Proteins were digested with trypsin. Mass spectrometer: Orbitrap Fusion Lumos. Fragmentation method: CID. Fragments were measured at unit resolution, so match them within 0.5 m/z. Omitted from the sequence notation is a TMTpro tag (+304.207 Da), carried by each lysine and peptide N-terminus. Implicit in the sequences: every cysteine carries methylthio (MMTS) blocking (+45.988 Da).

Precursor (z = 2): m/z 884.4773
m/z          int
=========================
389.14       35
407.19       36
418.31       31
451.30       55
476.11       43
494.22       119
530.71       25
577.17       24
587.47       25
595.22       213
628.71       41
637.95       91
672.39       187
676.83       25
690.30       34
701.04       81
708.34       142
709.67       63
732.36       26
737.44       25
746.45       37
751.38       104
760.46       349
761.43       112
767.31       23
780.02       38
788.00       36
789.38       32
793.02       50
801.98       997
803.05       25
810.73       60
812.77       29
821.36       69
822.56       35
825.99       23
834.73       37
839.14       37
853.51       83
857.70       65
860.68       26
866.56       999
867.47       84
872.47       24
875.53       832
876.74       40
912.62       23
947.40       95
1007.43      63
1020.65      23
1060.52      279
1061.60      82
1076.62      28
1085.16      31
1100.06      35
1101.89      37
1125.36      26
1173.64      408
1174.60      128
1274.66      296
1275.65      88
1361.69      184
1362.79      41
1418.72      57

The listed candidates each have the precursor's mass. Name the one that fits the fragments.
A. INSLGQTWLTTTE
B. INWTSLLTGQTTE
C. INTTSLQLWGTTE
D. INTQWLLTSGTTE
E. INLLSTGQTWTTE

Select D (INTQWLLTSGTTE). For the b and y ions, the match counts are 5 for A, 2 for B, 7 for C, 14 for D and 3 for E.

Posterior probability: 0.99
Marked peaks:
389.14  y4-H2O
407.19  y4
418.31  b1
476.11  y5-H2O
494.22  y5
577.17  y6-H2O
595.22  y6
690.30  y7-H2O
708.34  y7
761.43  b4
821.36  y8
822.56  y8 isotope
875.53  precursor-H2O^2
947.40  b5
1007.43  y9
1060.52  b6
1061.60  b6 isotope
1173.64  b7
1174.60  b7 isotope
1274.66  b8
1275.65  b8 isotope
1361.69  b9
1362.79  b9 isotope
1418.72  b10